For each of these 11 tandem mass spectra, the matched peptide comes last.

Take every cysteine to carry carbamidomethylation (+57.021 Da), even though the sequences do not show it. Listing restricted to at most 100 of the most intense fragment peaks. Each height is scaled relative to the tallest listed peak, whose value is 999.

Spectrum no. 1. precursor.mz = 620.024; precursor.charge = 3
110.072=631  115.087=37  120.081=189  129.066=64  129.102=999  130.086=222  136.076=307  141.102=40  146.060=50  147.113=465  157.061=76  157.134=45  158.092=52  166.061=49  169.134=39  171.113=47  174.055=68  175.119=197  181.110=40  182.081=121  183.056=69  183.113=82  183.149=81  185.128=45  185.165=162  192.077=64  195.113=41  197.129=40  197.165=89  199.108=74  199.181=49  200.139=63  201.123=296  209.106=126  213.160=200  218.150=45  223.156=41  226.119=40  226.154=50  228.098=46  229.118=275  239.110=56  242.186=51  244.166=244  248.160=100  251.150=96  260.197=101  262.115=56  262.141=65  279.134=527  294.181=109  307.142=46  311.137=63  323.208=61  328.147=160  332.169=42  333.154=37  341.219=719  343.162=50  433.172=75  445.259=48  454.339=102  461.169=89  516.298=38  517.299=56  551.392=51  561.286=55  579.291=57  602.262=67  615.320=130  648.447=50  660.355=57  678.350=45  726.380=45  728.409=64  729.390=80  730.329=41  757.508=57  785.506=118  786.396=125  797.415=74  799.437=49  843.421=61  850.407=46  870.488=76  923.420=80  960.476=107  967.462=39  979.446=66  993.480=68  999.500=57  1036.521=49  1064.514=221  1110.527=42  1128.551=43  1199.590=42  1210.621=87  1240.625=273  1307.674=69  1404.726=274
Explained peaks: y1 = 147.113 | y2 = 244.166 | y3 = 341.219 | y3^2 = 171.113 | y8 = 726.380 | y10 = 960.476 | y12 = 1210.621 | y13 = 1307.674 | y14 = 1404.726 | b2 = 242.186 | b4 = 454.339 | b5 = 551.392 | b6 = 648.447 | b7 = 785.506 | y1-H2O = 129.102 | y1-NH3 = 130.086 | y2-H2O = 226.154 | y3-H2O = 323.208 | b16-NH3^2 = 799.437 | a7 = 757.508 | GAP internal = 226.119 | PPH internal = 332.169 | IPPH internal = 445.259 | H immonium = 110.072 | Y immonium = 136.076
Best match: KLVIPPHLAYGEAGAPPK [confident]
Modified residues: none
Calculated mass: 1857.0513 Da
Source protein: peptidylprolyl isomerase (LOC118278150, A0A2H1X2I0)
Precursor neutral mass: 1857.050 Da

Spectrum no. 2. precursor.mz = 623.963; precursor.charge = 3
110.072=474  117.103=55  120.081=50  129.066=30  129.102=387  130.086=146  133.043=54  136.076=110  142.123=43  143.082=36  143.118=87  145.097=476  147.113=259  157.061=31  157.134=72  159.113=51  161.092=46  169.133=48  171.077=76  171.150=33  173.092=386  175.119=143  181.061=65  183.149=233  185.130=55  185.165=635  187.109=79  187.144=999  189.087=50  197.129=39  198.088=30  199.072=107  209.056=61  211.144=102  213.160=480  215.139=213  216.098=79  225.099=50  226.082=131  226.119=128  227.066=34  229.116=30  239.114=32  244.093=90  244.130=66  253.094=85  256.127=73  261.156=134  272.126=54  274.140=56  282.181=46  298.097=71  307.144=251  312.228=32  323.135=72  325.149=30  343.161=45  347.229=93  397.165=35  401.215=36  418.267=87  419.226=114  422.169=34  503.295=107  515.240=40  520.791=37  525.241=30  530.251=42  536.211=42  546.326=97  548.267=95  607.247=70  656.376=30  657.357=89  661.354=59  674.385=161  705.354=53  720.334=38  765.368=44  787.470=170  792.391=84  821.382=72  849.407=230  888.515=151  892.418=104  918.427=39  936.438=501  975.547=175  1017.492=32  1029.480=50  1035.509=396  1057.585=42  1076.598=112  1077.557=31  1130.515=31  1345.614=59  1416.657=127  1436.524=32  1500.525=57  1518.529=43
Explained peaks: y1 = 147.113 | y2 = 307.144 | y3 = 422.169 | y4 = 536.211 | y5 = 607.247 | y6 = 720.334 | y7 = 821.382 | y8 = 892.418 | y9 = 1029.480 | y9^2 = 515.240 | y10 = 1130.515 | y12 = 1345.614 | y13 = 1416.657 | y14^2 = 765.368 | b2 = 244.093 | y1-H2O = 129.102 | y1-NH3 = 130.086 | b2-H2O = 226.082 | b2-NH3 = 227.066 | b3-H2O = 323.135 | a2 = 216.098 | H immonium = 110.072 | C(cam) immonium = 133.043
Best match: ENPLASQTHATIANDCK [confident]
Modified residues: only the fixed ones
Calculated mass: 1868.8687 Da
Precursor neutral mass: 1868.867 Da

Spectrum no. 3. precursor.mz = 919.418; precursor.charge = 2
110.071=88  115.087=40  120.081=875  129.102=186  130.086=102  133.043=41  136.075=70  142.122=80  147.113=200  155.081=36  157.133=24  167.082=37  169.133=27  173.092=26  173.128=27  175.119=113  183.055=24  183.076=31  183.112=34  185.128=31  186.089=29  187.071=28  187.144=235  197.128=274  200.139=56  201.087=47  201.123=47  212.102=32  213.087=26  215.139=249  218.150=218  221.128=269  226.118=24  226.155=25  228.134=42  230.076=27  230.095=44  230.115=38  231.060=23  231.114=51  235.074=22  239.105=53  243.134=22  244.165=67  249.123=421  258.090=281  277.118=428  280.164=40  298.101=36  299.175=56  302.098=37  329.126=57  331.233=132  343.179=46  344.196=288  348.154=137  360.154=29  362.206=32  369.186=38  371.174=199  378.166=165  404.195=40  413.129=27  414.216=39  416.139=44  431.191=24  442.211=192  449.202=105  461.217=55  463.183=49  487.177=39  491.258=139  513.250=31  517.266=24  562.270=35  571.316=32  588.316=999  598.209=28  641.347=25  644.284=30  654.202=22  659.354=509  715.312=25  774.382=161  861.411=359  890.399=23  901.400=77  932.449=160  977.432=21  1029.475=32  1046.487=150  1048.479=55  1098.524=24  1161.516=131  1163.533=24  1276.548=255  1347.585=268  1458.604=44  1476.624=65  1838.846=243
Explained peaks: y1 = 147.113 | y2 = 218.150 | y3 = 331.233 | y5 = 588.316 | y6 = 659.354 | y7 = 774.382 | y8 = 861.411 | y9 = 932.449 | y10 = 1046.487 | y11 = 1161.516 | y12 = 1276.548 | y14 = 1476.624 | b2 = 215.139 | b3 = 362.206 | y1-H2O = 129.102 | y1-NH3 = 130.086 | y2-H2O = 200.139 | y2-NH3 = 201.123 | y14-H2O = 1458.604 | b2-H2O = 197.128 | b3-H2O = 344.196 | a2 = 187.144 | IA-CO internal = 157.133 | EA-CO internal = 173.092 | EA-H2O internal = 183.076 | IA internal = 185.128 | NA internal = 186.089 | AD internal = 187.071 | EA internal = 201.087 | TF-CO internal = 221.128 | DN internal = 230.076 | PC-CO internal = 230.095 | DD internal = 231.060 | TF-H2O internal = 231.114 | TF internal = 249.123 | PC internal = 258.090 | FE internal = 277.118 | ADD internal = 302.098 | APC internal = 329.126 | FEA internal = 348.154 | TFE-H2O internal = 360.154 | PCI internal = 371.174 | TFE internal = 378.166 | ADDN internal = 416.139 | APCI internal = 442.211 | TFEA internal = 449.202 | FEAD internal = 463.183 | F immonium = 120.081 | C(cam) immonium = 133.043
Best match: ITFEADDNASDAPCIAK [confident]
Modified residues: only the fixed ones
Calculated mass: 1836.8200 Da
Source protein: Uncharacterized protein LOC118275069 (LOC118275069, A0A9R0EPK9)
Precursor neutral mass: 1836.821 Da

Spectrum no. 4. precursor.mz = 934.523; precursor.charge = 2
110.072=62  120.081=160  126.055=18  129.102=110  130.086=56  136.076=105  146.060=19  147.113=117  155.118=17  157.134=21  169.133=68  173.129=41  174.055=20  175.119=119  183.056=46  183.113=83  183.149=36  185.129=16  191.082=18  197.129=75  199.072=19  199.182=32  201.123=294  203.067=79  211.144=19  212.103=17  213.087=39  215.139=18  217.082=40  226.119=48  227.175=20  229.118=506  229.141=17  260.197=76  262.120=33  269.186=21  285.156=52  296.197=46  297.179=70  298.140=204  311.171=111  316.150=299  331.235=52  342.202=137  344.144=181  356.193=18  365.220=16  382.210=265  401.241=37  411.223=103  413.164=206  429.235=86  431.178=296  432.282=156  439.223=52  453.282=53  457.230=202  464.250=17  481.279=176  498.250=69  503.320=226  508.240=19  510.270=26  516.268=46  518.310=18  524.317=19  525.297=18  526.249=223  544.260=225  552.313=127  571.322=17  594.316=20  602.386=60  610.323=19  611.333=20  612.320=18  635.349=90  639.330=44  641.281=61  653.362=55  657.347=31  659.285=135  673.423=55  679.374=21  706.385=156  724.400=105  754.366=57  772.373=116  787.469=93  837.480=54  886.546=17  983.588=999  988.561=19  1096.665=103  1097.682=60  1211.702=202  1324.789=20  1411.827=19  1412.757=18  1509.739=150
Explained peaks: y1 = 147.113 | y2 = 260.197 | y3 = 331.235 | y4 = 432.282 | y5 = 503.320 | y6 = 602.386 | y7 = 673.423 | y8 = 787.469 | y9 = 886.546 | y10 = 983.588 | y11 = 1096.665 | y12 = 1211.702 | y13 = 1324.789 | y14 = 1411.827 | b2 = 229.118 | b3 = 342.202 | b4 = 457.230 | b5 = 544.260 | b6 = 657.347 | b7 = 772.373 | y1-H2O = 129.102 | y1-NH3 = 130.086 | b4-H2O = 439.223 | b5-H2O = 526.249 | b6-H2O = 639.330 | b7-H2O = 754.366 | a2 = 201.123 | a4 = 429.235 | a5 = 516.268 | AL-CO internal = 157.134 | PV-CO internal = 169.133 | IP-CO internal = 183.149 | AL internal = 185.129 | PV internal = 197.129 | DS internal = 203.067 | IP internal = 211.144 | VNA internal = 285.156 | LDS-H2O internal = 298.140 | PVN internal = 311.171 | LDS internal = 316.150 | DLD internal = 344.144 | NAVA internal = 356.193 | PVNA internal = 382.210 | DLDS internal = 431.178 | PVNAV internal = 481.279 | PVNAVA internal = 552.313
Best match: IDLDSLDIPVNAVATALK [confident]
Modified residues: none
Calculated mass: 1867.0302 Da
Precursor neutral mass: 1867.031 Da

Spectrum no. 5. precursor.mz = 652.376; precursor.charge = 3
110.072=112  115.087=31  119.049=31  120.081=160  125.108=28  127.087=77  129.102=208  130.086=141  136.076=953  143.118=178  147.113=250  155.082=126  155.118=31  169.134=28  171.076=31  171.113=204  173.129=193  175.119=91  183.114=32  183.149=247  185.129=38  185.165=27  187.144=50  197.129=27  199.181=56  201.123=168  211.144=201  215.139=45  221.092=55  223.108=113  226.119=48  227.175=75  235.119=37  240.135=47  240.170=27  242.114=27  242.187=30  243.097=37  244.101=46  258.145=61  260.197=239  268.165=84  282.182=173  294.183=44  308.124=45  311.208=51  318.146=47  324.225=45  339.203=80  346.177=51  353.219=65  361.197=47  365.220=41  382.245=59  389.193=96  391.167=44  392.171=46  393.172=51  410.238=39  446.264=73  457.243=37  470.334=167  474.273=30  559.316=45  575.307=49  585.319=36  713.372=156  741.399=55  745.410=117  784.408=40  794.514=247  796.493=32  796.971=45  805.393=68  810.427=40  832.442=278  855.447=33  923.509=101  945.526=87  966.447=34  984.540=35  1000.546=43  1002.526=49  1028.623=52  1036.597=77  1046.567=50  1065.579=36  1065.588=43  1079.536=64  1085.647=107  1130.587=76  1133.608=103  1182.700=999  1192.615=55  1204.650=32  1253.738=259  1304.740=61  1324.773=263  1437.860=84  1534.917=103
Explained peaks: y1 = 147.113 | y2 = 260.197 | y3^2 = 187.144 | y4 = 470.334 | y7 = 794.514 | y9 = 1028.623 | y10 = 1085.647 | y11 = 1182.700 | y12 = 1253.738 | y13 = 1324.773 | y14 = 1437.860 | y15 = 1534.917 | b2 = 201.123 | y1-H2O = 129.102 | y1-NH3 = 130.086 | y2-H2O = 242.187 | b2-H2O = 183.114 | b3-H2O = 346.177 | a2 = 173.129 | GP-CO internal = 127.087 | GP internal = 155.082 | PV-CO internal = 169.134 | PL-CO internal = 183.149 | LA internal = 185.129 | PV internal = 197.129 | LL-CO internal = 199.181 | PL internal = 211.144 | YG internal = 221.092 | QP internal = 226.119 | LL internal = 227.175 | PH internal = 235.119 | AAP internal = 240.135 | GPL internal = 268.165 | PLA internal = 282.182 | SYG internal = 308.124 | YGP internal = 318.146 | QPL internal = 339.203 | PLAA internal = 353.219 | PGPH internal = 389.193 | PGPHPV internal = 585.319 | H immonium = 110.072 | Y immonium = 136.076
Best match: LSYGPLAAPGPHPVQPLLK [confident]
Modified residues: none
Calculated mass: 1954.1040 Da
Precursor neutral mass: 1954.106 Da

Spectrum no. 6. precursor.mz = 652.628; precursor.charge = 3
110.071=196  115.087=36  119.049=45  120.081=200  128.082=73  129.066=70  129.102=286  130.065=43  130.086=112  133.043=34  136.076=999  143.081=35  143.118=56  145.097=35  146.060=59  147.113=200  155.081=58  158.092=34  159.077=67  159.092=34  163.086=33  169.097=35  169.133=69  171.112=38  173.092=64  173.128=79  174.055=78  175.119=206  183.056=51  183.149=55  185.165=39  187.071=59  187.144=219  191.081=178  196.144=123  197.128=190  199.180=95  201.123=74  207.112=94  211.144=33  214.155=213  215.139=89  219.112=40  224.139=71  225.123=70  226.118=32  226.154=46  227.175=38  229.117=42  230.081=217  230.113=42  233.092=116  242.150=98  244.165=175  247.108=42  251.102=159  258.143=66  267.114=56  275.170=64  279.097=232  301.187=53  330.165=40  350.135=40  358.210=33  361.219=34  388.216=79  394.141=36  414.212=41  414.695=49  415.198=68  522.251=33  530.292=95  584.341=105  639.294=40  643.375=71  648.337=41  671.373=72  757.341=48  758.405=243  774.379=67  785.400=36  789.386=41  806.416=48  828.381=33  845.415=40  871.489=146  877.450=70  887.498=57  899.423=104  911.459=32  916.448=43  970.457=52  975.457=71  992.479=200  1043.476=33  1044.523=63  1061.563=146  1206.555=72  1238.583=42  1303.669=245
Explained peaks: y1 = 147.113 | y2 = 275.170 | y5 = 648.337 | y6 = 785.400 | y8 = 1043.476 | y8^2 = 522.251 | y9 = 1206.555 | y10^2 = 639.294 | b2 = 279.097 | b3 = 350.135 | y1-H2O = 129.102 | y1-NH3 = 130.086 | y2-NH3 = 258.143 | a2 = 251.102 | TID internal = 330.165 | H immonium = 110.071 | Y immonium = 136.076
Best match: YDATIDAYEEHEMLQK [confident]
Modified residues: none
Calculated mass: 1954.8619 Da
Precursor neutral mass: 1954.862 Da

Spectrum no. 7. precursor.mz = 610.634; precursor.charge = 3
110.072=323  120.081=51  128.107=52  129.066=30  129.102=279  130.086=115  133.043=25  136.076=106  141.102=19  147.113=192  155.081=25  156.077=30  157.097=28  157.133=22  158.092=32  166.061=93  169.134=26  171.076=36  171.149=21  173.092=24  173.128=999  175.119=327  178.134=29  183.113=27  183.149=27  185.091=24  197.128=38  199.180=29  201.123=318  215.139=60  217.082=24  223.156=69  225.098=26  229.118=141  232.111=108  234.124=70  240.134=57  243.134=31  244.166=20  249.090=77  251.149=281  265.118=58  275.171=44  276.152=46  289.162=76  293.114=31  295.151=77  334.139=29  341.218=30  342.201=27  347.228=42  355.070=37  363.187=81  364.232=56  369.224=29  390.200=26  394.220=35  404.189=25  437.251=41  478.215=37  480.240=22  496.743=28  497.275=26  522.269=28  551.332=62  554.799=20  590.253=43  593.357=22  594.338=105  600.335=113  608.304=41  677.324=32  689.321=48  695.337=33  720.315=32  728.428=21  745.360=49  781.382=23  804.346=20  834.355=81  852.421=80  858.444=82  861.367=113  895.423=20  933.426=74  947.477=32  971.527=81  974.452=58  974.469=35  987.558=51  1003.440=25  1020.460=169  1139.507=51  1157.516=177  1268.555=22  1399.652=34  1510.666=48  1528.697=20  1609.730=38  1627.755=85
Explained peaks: y1 = 147.113 | y3 = 275.171 | y4 = 390.200 | y6 = 600.335 | y7 = 728.428 | b2 = 251.149 | y1-H2O = 129.102 | y1-NH3 = 130.086 | y2-NH3 = 201.123 | y13-NH3 = 1399.652 | b8-H2O^2 = 478.215 | a2 = 223.156 | H immonium = 110.072 | Y immonium = 136.076
Best match: LHYEEDSVEKPIDGAK [fairly confident]
Modified residues: none
Calculated mass: 1828.8843 Da
Precursor neutral mass: 1828.880 Da

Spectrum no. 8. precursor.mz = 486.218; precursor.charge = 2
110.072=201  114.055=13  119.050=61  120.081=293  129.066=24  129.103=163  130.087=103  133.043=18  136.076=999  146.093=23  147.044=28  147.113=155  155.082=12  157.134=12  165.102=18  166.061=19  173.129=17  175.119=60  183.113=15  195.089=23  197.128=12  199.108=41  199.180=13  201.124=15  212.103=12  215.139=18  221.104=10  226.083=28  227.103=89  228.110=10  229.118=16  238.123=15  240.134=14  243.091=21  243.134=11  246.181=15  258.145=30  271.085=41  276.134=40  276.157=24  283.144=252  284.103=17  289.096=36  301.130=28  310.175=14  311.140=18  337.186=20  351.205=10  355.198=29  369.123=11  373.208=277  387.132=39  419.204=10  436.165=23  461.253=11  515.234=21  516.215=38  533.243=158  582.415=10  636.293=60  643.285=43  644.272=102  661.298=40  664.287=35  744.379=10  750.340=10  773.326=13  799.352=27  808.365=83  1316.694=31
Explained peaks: y1 = 147.113 | y2 = 276.157 | y3 = 373.208 | y4 = 533.243 | y5 = 661.298 | y6 = 808.365 | b2 = 311.140 | y1-H2O = 129.103 | y1-NH3 = 130.087 | y2-H2O = 258.145 | y3-H2O = 355.198 | y4-H2O = 515.234 | y4-NH3 = 516.215 | y5-H2O = 643.285 | y5-NH3 = 644.272 | a2 = 283.144 | PE-CO internal = 199.108 | PE internal = 227.103 | FQ internal = 276.134 | QC internal = 289.096 | CPE-H2O internal = 369.123 | CPE internal = 387.132 | FQC internal = 436.165 | F immonium = 120.081 | C(cam) immonium = 133.043 | Y immonium = 136.076
Best match: YFQCPEK [confident]
Modified residues: only the fixed ones
Calculated mass: 970.4219 Da
Precursor neutral mass: 970.421 Da

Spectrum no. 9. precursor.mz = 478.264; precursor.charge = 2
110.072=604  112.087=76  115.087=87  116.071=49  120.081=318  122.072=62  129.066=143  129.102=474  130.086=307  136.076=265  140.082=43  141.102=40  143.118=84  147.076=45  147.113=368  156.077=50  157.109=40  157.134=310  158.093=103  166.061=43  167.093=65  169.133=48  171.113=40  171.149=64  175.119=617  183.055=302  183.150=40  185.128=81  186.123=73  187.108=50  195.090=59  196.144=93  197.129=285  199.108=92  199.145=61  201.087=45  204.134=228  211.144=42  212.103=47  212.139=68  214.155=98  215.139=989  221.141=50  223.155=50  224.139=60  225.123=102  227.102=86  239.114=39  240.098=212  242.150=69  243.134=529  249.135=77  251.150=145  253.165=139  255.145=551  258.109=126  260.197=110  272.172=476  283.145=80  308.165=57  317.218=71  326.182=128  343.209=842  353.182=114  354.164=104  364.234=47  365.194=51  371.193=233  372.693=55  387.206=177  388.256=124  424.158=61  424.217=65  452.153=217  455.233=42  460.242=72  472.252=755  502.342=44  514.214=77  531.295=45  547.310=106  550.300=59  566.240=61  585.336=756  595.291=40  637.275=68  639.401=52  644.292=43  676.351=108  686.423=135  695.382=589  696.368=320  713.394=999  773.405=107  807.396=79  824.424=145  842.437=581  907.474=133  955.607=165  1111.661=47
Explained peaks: y1 = 175.119 | y2 = 272.172 | y3 = 343.209 | y4 = 472.252 | y5 = 585.336 | y6 = 713.394 | y7 = 842.437 | b2 = 243.134 | b3 = 371.193 | y1-H2O = 157.109 | y1-NH3 = 158.093 | y2-NH3 = 255.145 | y3-NH3 = 326.182 | y6-H2O = 695.382 | y6-NH3 = 696.368 | y7-H2O = 824.424 | b2-H2O = 225.123 | b3-H2O = 353.182 | b3-NH3 = 354.164 | a2 = 215.139 | EA internal = 201.087 | QL-CO internal = 214.155 | EQ-H2O internal = 240.098 | QL internal = 242.150 | EQ internal = 258.109 | R-NH3 immonium = 112.087
Best match: IEQLEAPR [confident]
Modified residues: none
Calculated mass: 954.5134 Da
Precursor neutral mass: 954.513 Da

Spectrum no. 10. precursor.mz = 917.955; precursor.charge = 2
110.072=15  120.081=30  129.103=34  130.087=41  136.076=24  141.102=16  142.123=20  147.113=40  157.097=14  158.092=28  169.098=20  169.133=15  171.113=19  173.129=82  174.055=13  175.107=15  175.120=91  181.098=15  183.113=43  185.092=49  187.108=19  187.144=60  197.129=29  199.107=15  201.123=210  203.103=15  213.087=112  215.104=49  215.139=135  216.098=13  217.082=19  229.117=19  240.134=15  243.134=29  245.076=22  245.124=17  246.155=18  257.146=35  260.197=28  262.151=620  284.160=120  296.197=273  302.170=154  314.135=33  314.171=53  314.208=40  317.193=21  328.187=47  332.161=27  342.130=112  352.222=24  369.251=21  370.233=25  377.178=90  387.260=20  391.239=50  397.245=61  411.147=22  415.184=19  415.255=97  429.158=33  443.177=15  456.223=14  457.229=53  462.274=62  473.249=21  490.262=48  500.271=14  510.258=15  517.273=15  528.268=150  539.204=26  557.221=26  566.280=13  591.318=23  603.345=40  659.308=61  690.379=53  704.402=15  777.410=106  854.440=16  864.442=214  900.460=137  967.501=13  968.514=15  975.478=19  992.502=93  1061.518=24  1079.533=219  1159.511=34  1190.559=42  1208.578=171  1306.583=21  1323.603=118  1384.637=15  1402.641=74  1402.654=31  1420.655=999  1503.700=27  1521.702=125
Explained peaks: y1 = 175.120 | y2 = 262.151 | y3 = 377.178 | y4 = 490.262 | y5 = 603.345 | y6 = 690.379 | y7 = 777.410 | y8 = 864.442 | y9 = 992.502 | y10 = 1079.533 | y11 = 1208.578 | y12 = 1323.603 | y13 = 1420.655 | y14 = 1521.702 | b2 = 201.123 | b3 = 314.208 | b4 = 415.255 | y1-NH3 = 158.092 | y2-NH3 = 245.124 | y9-NH3 = 975.478 | y10-H2O = 1061.518 | y11-H2O = 1190.559 | y12-NH3 = 1306.583 | y13-H2O = 1402.641 | y14-H2O = 1503.700 | b2-H2O = 183.113 | b3-H2O = 296.197 | b4-H2O = 397.245 | a2 = 173.129 | a4 = 387.260 | TP-CO internal = 171.113 | TP-H2O internal = 181.098 | PD-CO internal = 185.092 | LT-CO internal = 187.144 | LT-H2O internal = 197.129 | TP internal = 199.107 | PD internal = 213.087 | LT internal = 215.139 | SQ internal = 216.098 | ES internal = 217.082 | LD internal = 229.117 | DE internal = 245.076 | SLT-H2O internal = 284.160 | SLT internal = 302.170 | TPD internal = 314.135 | PDE internal = 342.130 | PDES internal = 429.158 | TPDE internal = 443.177 | PDESQ internal = 557.221
Best match: LSLTPDESQSSSLLDSR [confident]
Modified residues: none
Calculated mass: 1833.8956 Da
Source protein: Ubiquitin carboxyl-terminal hydrolase (LOC118272802, A0A2H1W393)
Precursor neutral mass: 1833.895 Da

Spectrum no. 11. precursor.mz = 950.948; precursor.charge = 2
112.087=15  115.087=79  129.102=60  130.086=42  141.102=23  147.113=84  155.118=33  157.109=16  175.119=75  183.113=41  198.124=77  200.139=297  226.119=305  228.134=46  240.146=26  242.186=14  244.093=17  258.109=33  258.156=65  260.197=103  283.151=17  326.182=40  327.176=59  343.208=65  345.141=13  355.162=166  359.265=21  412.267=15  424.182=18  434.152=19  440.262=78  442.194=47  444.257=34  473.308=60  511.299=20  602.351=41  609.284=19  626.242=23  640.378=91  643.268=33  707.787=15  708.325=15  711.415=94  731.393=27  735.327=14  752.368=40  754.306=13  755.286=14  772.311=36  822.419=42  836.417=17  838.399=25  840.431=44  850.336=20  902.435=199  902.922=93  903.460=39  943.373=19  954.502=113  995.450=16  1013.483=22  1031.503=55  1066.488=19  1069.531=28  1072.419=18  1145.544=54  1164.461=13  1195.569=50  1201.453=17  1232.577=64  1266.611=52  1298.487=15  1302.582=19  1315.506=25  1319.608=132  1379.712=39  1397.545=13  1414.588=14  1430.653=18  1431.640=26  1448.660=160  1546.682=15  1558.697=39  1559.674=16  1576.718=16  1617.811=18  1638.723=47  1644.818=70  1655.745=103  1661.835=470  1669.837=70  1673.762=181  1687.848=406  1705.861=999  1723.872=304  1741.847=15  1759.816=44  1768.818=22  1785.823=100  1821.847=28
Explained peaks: y1 = 147.113 | y2 = 260.197 | y3 = 359.265 | y4 = 473.308 | y5 = 602.351 | y6 = 731.393 | y9 = 1031.503 | y10 = 1145.544 | y11 = 1232.577 | y12 = 1319.608 | y13 = 1448.660 | y14 = 1576.718 | y15 = 1673.762 | b2 = 228.134 | y1-H2O = 129.102 | y1-NH3 = 130.086 | y2-H2O = 242.186 | y9-H2O = 1013.483 | y12-NH3 = 1302.582 | y13-H2O = 1430.653 | y14-H2O = 1558.697 | y14-NH3 = 1559.674 | y15-H2O = 1655.745 | a2 = 200.139 | QES internal = 345.141 | PQE internal = 355.162 | PQES internal = 442.194 | PQESSN internal = 643.268
Best match: NIPQESSNEGNEENVLK [confident]
Modified residues: none
Calculated mass: 1899.8810 Da
Source protein: SFRICE_008805 (SFRICE_008805, A0A2H1WVD6)
Precursor neutral mass: 1899.881 Da

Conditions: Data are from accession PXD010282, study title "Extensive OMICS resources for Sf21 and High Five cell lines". The study covers Spodoptera frugiperda and Trichoplusia ni. Peptides were produced with trypsin as the protease. These are deconvoluted peaks, so an ion of higher charge, the precursor included, can appear at its 1+ m/z.